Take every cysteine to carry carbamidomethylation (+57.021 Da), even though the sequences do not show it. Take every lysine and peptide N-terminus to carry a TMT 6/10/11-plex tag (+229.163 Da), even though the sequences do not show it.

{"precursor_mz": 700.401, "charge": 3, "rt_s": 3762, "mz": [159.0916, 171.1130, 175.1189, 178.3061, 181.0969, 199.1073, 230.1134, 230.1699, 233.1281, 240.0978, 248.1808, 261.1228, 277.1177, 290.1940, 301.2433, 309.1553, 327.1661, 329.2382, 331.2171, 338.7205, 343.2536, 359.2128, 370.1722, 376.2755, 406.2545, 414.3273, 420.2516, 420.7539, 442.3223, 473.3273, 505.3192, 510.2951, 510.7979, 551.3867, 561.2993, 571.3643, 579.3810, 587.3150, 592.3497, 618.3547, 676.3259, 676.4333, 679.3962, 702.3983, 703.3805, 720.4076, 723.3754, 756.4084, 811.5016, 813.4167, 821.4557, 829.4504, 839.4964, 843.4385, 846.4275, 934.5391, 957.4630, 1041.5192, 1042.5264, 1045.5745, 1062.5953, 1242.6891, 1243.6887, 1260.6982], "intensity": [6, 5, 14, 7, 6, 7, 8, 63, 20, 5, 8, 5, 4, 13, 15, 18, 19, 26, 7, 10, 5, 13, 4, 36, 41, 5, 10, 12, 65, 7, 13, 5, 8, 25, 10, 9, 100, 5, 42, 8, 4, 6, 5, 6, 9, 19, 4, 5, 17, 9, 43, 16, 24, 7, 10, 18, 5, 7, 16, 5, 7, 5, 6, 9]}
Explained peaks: 376.28 = y1 | 505.32 = y2 | 592.35 = y3 | 720.41 = y4 | 821.46 = y5 | 934.54 = y6 | 1062.60 = y7 | 1260.70 = y9 | 329.24 = b1 | 442.32 = b2 | 579.38 = b3 | 290.19 = b3++ | 676.43 = b4 | 338.72 = b4++ | 839.50 = b5 | 420.25 = b5++ | 702.40 = y4-H2O | 703.38 = y4-NH3 | 1045.57 = y7-NH3 | 1242.69 = y9-H2O | 510.30 = b7-H2O++ | 301.24 = a1 | 414.33 = a2 | 551.39 = a3 | 811.50 = a5 | 171.11 = internal PT-CO | 181.10 = internal PT-H2O | 199.11 = internal PT | 230.11 = internal TQ | 233.13 = internal PY-CO | 261.12 = internal PY | 309.16 = internal PTQ-H2O | 327.17 = internal PTQ | 230.17 = cleaved tag | 1243.69 = y9-H2O M+1
Best match: VLHPYPTQITQSEK
Confidence: 99%
Not ruled out: none close
Mods: only the fixed ones; Elemental formula: C90[13C]8H157N21[15N]2O27; Calculated mass: 2098.1828 Da; Explained intensity: 73%; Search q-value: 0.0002; Organism: Mus musculus; Peptide ends: one end was not made by the enzyme

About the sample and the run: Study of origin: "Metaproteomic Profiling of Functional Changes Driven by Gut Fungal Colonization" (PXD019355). Sample source (organism): Mus musculus. Conditions of this sample: material: jejunal tissue. The proteins underwent trypsin digestion. The instrument was Orbitrap Fusion Lumos, and the fragmentation method was HCD.